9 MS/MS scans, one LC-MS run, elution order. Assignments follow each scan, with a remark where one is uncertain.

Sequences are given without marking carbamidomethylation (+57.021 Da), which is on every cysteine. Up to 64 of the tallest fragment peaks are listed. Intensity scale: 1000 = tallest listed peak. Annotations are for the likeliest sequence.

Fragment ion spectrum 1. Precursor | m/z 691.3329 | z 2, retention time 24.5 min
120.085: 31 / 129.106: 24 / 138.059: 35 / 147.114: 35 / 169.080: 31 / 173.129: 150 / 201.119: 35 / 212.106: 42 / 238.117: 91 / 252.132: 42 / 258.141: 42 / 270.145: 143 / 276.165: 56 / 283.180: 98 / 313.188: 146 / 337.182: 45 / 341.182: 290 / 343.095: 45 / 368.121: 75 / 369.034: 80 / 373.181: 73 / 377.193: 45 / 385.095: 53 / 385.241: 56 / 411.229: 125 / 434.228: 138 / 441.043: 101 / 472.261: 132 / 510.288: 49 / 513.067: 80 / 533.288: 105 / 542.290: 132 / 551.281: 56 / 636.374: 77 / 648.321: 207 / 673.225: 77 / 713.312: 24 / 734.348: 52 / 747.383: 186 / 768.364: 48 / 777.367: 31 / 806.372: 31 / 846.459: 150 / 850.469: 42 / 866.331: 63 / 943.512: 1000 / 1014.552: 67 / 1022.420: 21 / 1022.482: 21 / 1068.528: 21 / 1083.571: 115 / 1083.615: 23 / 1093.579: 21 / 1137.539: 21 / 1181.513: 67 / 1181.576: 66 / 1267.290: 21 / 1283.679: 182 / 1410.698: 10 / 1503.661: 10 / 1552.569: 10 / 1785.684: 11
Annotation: {"y1": 147.114, "a2": 173.129, "y2-H2O": 258.141, "b3-H3PO4": 270.145, "b4-H3PO4": 341.182, "b3": 368.121, "y4": 434.228, "y9^2": 472.261, "y5": 533.288, "y11-H3PO4^2": 542.290, "b7-H3PO4": 636.374, "y6": 648.321, "b7": 734.348, "y7": 747.383, "y8": 846.459, "b9-H3PO4": 850.469, "y9": 943.512, "y10": 1014.552, "y11-H3PO4": 1083.571}
Rank 1: SLS(ph)APVVDVSAEK (very high)

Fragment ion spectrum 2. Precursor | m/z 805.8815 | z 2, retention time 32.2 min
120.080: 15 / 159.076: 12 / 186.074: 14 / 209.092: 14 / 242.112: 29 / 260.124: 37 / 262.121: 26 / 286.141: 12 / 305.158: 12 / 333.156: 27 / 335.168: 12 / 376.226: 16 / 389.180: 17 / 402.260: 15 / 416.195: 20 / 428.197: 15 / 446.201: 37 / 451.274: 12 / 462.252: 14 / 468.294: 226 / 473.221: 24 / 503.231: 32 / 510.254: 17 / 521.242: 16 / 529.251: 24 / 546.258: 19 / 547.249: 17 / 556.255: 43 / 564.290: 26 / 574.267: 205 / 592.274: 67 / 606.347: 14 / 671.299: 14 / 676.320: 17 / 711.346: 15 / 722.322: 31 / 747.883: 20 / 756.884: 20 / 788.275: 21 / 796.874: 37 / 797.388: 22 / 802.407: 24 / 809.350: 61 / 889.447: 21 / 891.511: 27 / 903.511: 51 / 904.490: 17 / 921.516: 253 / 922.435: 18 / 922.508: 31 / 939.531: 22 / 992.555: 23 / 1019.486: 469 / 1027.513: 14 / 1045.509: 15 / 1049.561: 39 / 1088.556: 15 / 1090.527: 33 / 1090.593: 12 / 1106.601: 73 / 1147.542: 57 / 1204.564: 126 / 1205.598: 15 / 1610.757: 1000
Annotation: {"immonium F": 120.080, "b2": 159.076, "b3-H2O": 242.112, "b3": 260.124, "int. FGG": 262.121, "int. FGGA": 333.156, "b4-H2O": 389.180, "b5-H2O": 446.201, "y4-NH3": 451.274, "y4": 468.294, "b6-H2O": 503.231, "y9^2": 510.254, "b6": 521.242, "b7-H2O": 574.267, "b7": 592.274, "y13^2": 676.320, "y6": 722.322, "parent-H3PO4^2": 756.884, "parent-H2O^2": 796.874, "b9": 802.407, "y7": 809.350, "b10": 889.447, "y9-H3PO4": 921.516, "y8": 922.435, "y10-H3PO4": 992.555, "y9": 1019.486, "b12-H3PO4": 1045.509, "y11-H3PO4": 1049.561, "y10": 1090.527, "y12-H3PO4": 1106.601, "y11": 1147.542, "y12": 1204.564, "parent": 1610.757}
Rank 1: TGTFGGAPLSSS(ph)PPVR (high); alternatively TGTFGGAPLSS(ph)SPPVR (very low)
The peaks do not settle the modification site.

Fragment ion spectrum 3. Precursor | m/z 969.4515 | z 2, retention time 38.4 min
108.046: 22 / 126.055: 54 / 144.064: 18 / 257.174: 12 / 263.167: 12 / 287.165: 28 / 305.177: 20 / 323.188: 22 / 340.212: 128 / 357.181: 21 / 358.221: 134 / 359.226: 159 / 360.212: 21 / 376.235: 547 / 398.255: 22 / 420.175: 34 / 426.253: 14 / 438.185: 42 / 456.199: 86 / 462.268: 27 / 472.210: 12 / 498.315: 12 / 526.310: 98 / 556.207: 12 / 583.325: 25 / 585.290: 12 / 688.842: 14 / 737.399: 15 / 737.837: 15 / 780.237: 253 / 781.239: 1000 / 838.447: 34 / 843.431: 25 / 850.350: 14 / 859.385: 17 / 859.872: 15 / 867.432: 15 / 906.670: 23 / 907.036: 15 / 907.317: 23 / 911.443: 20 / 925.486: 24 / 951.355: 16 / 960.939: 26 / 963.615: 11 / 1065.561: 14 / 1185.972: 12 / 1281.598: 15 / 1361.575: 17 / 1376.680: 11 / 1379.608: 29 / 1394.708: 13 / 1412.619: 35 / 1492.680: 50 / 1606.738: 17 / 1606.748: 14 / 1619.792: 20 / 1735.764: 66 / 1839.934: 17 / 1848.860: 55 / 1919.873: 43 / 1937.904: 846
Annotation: {"a2": 257.174, "b3": 398.255, "a4": 498.315, "b4": 526.310, "b5": 583.325, "b7": 737.399, "b14-H2O^2": 737.837, "b8": 838.447, "b16-H2O^2": 859.385, "b16-NH3^2": 859.872, "b9": 925.486, "parent-NH3^2": 960.939, "b11-H3PO4": 1065.561, "b13-H3PO4": 1281.598, "b13-H2O": 1361.575, "b13": 1379.608, "b14-H3PO4": 1394.708, "y14": 1412.619, "b14": 1492.680, "b15": 1606.738, "b16": 1735.764, "b17": 1848.860, "parent": 1937.904}
Rank 1: RQLQGPGTSS(ph)ATDLNELA (moderate); alternatively RQLQGPGTSSAT(ph)DLNELA (very low)
The peaks do not settle the modification site.

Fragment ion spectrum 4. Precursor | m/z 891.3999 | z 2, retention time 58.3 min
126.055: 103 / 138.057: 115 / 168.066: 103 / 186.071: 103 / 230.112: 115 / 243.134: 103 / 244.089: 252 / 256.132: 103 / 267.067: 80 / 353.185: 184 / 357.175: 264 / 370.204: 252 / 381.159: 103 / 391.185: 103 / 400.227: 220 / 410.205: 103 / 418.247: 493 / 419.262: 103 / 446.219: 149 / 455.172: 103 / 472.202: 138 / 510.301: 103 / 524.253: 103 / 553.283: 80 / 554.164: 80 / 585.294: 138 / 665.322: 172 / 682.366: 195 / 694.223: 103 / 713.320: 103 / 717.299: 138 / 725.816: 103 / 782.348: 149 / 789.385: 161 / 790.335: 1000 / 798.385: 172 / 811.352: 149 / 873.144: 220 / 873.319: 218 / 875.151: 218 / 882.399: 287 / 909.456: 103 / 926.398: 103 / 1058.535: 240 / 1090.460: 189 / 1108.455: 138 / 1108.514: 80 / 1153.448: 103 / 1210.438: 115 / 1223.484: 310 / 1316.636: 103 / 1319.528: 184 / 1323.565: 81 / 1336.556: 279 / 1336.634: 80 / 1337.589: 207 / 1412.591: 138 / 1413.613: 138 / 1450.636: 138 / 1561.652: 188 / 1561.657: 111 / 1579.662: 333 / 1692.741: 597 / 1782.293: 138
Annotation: {"b3-NH3": 353.185, "int. LNE": 357.175, "b3": 370.204, "b4-NH3": 410.205, "y4": 446.219, "int. DLNE": 472.202, "b7-NH3": 665.322, "parent-H2O^2": 882.399, "b10-H3PO4": 909.456, "b11-H2O": 1090.460, "b11": 1108.455, "b12": 1223.484, "b13-NH3": 1319.528, "b13": 1336.556, "y14": 1412.591, "b14": 1450.636, "b15-H2O": 1561.652, "b15": 1579.662, "b16": 1692.741}
Rank 1: QLQGPGTS(ph)SATDLNELA (low); alternatively QLQGPGTSS(ph)ATDLNELA (low)
The peaks do not settle the modification site.

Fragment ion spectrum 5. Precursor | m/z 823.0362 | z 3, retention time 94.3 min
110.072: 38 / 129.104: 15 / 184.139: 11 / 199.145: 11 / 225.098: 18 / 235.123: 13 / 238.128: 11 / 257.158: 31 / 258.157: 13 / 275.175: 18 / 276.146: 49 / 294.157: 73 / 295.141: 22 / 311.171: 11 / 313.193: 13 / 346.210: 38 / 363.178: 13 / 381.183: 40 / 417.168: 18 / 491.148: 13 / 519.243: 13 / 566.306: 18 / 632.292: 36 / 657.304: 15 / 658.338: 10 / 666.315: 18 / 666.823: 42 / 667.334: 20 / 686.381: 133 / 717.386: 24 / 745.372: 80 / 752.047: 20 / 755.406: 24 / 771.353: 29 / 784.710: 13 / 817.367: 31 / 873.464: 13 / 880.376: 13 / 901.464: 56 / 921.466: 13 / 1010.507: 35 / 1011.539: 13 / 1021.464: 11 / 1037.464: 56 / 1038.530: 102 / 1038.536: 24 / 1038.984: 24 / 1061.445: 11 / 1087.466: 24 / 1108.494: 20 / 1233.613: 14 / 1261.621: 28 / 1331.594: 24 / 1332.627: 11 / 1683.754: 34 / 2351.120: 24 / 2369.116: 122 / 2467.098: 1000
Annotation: {"immonium H": 110.072, "a2": 129.104, "y2": 275.175, "b3-H2O": 276.146, "b3": 294.157, "y3": 346.210, "b4-H2O": 363.178, "b4": 381.183, "y10^2": 519.243, "b7": 632.292, "y14-H3PO4^2": 666.315, "b15-H3PO4^2": 666.823, "y7": 686.381, "b8": 745.372, "y8-H3PO4": 755.406, "parent-NH3^3": 817.367, "a10": 873.464, "b10": 901.464, "y11-H3PO4": 1010.507, "y10": 1037.464, "b11": 1038.530, "b22^2": 1061.445, "y22^2": 1087.466, "y11": 1108.494, "b14-H3PO4": 1261.621, "y14-H3PO4": 1331.594, "b18-H3PO4": 1683.754, "parent": 2467.098}
Rank 1: GVHSGGHLGVHPGS(ph)APSS(ph)PSGVAQK (high); alternatively GVHSGGHLGVHPGS(ph)APS(ph)SPSGVAQK (very low)
The peaks do not settle the modification site.

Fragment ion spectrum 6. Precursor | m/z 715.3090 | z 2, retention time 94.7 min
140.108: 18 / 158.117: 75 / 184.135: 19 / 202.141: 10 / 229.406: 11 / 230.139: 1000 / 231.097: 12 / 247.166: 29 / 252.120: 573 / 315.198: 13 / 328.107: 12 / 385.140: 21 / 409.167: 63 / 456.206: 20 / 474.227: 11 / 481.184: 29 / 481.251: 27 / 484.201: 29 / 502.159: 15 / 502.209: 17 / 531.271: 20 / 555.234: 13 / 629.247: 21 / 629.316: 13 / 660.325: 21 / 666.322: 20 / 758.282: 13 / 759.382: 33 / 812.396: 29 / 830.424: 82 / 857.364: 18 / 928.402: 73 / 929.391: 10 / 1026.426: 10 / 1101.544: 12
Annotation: {"b2": 231.097, "y3-H3PO4": 315.198, "b3-H2O": 328.107, "b4-H2O": 385.140, "b5-H2O": 484.201, "b5": 502.209, "y5-H3PO4": 531.271, "b6-H2O": 555.234, "y5": 629.247, "y6-H3PO4": 660.325, "parent-H3PO4^2": 666.322, "y6": 758.282, "y7-H3PO4": 759.382, "y8-H3PO4": 830.424, "y7": 857.364, "y8": 928.402, "y11-H3PO4": 1101.544}
Rank 1: ETDGVAVESEVS(ph)K (high); alternatively ETDGVAVES(ph)EVSK (very low)
The peaks do not settle the modification site.

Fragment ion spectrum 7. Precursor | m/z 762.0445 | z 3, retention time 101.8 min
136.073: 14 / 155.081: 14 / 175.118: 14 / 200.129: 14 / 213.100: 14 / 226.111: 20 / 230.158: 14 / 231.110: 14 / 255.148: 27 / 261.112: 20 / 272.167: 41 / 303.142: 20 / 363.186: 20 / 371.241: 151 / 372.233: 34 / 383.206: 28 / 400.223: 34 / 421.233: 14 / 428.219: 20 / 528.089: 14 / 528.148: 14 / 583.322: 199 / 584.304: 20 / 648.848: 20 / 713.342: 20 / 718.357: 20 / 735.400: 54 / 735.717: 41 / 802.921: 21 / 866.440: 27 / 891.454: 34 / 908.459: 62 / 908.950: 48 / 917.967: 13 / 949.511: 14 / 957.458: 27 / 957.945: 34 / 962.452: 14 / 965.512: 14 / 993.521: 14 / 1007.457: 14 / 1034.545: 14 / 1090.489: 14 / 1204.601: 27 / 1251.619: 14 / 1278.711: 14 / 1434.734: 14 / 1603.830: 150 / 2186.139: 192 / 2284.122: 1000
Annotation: {"y1": 175.118, "y2-NH3": 255.148, "y2": 272.167, "y3": 371.241, "a4": 372.233, "b4-NH3": 383.206, "b4": 400.223, "y5": 583.322, "b10": 866.440, "y8-H3PO4": 891.454, "b19-H3PO4^2": 908.459, "b19^2": 957.458, "b11": 965.512, "b12-H2O": 1034.545, "y14-H3PO4": 1434.734, "b17-H3PO4": 1603.830, "parent": 2284.122}
Rank 1: VGSRPGTPGGVSSRPQT(ph)PDVPR (moderate); alternatively VGSRPGTPGGVS(ph)SRPQTPDVPR (very low); alternatively VGSRPGTPGGVSS(ph)RPQTPDVPR (very low)
The peaks do not settle the modification site.

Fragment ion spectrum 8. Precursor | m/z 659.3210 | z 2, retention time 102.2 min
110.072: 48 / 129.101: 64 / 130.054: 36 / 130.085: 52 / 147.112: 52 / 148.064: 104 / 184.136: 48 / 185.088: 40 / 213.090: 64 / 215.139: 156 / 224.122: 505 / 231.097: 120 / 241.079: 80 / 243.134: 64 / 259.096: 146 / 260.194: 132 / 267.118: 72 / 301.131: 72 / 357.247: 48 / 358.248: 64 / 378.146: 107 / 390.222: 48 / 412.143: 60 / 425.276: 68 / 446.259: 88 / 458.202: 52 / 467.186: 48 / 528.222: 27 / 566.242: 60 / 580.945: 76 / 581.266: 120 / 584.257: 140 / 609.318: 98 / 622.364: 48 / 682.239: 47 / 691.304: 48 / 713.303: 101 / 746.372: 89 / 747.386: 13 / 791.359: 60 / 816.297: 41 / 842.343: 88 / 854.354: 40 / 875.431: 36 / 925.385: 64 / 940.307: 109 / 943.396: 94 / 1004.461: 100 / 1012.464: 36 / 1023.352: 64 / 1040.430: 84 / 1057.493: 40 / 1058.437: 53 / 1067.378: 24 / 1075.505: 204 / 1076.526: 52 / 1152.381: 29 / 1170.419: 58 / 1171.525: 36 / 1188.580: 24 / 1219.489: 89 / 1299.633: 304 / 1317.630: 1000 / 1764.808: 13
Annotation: {"immonium H": 110.072, "y1-H2O": 129.101, "y1-NH3": 130.085, "y1": 147.112, "a2": 215.139, "b2": 243.134, "y2": 260.194, "y4": 446.259, "int. AEEH": 467.186, "y5": 609.318, "b6-H2O": 691.304, "y6": 746.372, "b7-H2O": 854.354, "y7": 875.431, "y8": 1004.461, "b9-H2O": 1040.430, "y9-H2O": 1057.493, "b9": 1058.437, "y9": 1075.505, "b10": 1171.525, "y10": 1188.580, "parent": 1317.630}
Rank 1: ELAEEHYGELK (very high)

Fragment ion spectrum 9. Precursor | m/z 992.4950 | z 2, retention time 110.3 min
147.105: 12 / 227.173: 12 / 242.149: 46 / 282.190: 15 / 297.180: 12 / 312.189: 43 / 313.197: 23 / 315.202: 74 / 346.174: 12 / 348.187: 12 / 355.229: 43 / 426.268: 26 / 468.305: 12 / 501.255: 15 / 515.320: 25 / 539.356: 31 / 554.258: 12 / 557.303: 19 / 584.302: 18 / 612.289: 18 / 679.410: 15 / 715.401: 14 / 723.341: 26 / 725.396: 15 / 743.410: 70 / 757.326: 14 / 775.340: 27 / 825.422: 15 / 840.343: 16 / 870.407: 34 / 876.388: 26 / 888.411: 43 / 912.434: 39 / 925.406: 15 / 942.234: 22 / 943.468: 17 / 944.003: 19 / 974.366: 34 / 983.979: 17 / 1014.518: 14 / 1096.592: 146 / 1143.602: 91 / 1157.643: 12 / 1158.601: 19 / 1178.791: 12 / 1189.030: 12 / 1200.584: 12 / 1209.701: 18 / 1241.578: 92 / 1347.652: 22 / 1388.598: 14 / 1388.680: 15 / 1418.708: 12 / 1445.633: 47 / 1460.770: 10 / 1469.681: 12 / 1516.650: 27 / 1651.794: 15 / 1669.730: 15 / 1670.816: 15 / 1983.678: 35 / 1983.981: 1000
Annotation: {"b2": 242.149, "y3": 315.202, "b3": 355.229, "int. QLLA": 426.268, "y5": 515.320, "b5": 539.356, "y11-H2O^2": 612.289, "b7-CH4SO": 679.410, "b7-H2O": 725.396, "b7": 743.410, "b9-CH4SO": 943.468, "parent-NH3^2": 983.979, "y11-H3PO4": 1143.602, "y11": 1241.578, "y13-H3PO4": 1347.652, "y12": 1388.598, "y14-H3PO4": 1418.708, "y13": 1445.633, "b13": 1469.681, "y14": 1516.650, "b15-H2O": 1651.794, "parent": 1983.981}
Rank 1: LQLLAGM(ox)PS(ph)GYLESLPAK (moderate); alternatively LQLLAGM(ox)PSGYLES(ph)LPAK (very low)
The peaks do not settle the modification site.

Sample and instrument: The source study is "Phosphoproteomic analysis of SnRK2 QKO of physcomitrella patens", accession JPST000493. The study looks for phosphoproteins that act downstream of SnRK2 protein kinases in abscisic acid (ABA) signalling in the moss Physcomitrella patens. Phosphoproteomes of a SnRK2 quadruple knockout mutant were measured by label-free LC-MS/MS, presumably alongside wild type. Recorded for this sample: organism: Physcomitrella patens. Digestion of the proteins employed trypsin. Run on TripleTOF 5600.